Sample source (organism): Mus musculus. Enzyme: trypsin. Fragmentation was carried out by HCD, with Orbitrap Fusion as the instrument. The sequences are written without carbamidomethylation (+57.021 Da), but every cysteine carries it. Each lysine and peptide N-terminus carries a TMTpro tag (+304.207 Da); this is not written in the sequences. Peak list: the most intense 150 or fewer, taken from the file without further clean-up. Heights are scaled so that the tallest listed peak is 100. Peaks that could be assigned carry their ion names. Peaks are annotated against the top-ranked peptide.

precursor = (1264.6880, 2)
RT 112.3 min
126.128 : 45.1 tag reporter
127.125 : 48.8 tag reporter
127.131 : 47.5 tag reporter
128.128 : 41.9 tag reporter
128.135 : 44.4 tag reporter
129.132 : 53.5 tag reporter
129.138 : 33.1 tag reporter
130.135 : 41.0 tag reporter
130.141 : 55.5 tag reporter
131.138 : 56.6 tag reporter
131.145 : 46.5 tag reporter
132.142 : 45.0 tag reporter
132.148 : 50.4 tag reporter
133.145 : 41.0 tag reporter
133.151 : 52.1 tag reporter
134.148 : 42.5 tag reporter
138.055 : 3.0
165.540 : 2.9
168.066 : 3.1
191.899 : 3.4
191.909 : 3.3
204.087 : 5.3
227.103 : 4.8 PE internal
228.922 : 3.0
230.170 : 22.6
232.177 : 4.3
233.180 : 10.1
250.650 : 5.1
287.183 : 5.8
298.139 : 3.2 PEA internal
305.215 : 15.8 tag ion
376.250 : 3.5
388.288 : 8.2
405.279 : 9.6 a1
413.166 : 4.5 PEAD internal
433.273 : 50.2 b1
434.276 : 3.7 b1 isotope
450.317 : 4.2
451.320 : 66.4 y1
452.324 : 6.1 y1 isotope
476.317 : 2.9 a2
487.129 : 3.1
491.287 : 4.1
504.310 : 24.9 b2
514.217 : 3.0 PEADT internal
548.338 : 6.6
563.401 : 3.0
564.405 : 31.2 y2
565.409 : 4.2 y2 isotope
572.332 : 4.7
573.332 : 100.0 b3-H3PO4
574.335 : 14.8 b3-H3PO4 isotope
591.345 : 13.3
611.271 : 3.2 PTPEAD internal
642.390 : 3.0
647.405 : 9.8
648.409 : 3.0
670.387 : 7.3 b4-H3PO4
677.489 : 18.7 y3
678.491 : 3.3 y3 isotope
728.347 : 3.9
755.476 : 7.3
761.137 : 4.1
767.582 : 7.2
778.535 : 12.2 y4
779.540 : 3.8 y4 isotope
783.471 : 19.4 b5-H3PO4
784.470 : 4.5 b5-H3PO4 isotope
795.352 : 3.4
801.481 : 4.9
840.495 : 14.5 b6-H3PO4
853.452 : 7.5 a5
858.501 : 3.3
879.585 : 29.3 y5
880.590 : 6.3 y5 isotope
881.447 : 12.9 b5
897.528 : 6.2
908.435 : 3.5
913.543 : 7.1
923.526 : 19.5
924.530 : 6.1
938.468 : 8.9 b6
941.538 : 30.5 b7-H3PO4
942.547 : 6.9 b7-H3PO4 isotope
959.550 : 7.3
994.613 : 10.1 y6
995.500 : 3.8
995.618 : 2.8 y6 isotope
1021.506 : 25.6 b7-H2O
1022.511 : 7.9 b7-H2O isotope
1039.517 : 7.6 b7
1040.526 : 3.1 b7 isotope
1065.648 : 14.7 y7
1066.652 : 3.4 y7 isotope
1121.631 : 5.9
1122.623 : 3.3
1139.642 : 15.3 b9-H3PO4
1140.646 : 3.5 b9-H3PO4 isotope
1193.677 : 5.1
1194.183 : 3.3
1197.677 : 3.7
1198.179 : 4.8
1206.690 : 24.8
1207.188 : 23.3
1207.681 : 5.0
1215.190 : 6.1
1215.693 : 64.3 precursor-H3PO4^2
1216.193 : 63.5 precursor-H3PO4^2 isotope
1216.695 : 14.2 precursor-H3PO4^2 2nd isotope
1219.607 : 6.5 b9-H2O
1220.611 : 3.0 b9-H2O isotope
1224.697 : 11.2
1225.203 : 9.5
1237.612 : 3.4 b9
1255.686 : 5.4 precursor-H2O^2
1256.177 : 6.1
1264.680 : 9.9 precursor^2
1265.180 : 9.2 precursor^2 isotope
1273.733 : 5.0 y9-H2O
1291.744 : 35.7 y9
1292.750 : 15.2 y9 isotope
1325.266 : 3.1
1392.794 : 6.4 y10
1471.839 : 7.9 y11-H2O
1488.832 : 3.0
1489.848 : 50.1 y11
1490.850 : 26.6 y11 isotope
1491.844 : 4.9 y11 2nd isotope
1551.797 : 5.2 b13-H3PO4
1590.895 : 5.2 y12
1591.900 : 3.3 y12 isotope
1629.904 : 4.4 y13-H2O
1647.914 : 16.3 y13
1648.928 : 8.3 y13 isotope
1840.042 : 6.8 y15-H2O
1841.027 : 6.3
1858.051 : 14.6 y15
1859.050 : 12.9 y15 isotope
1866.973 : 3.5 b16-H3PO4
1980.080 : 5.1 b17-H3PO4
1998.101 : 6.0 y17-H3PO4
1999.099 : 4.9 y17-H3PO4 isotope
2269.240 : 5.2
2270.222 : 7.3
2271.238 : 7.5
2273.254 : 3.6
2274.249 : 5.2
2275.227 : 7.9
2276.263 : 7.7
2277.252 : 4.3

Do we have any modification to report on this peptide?
Yes. The peptide carries the following: phosphorylation on S3.

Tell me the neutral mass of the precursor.
(m/z − 1.00728) × 2 = 2527.361 Da.

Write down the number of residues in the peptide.
Residues: 18.

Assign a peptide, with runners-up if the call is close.
1. QAS(+79.97)PLGTPTPEADTTLLK (confidence 99%)

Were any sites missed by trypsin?
Zero.

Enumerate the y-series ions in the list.
y1, y2, y3, y4, y5, y6, y7, y9, y10, y11, y12, y13 and y15.

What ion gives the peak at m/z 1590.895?
The ion y12 gives the peak at m/z 1590.895; it corresponds to the last 12 residues (TPTPEADTTLLK), charge 1+.

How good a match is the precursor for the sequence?
m/z (calc) = 1264.6789; error = +7.2 ppm.